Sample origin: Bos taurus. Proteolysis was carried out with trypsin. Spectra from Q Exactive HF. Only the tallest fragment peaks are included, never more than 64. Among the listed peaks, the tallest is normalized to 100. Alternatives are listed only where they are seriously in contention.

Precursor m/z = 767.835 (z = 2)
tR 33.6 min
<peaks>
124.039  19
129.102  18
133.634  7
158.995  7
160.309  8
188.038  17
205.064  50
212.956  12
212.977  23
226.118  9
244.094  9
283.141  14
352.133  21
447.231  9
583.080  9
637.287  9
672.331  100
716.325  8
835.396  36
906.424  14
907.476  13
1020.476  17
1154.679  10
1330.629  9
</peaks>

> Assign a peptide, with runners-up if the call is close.
GM[Oxidation]FYNAYPQQDGK 99%

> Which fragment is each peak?
672.331 y6, 835.396 y7, 1020.476 y9, 205.064 b2, 352.133 b3, 129.102 y1-H2O, 226.118 internal PQ, 244.094 internal QD

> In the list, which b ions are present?
b2 and b3.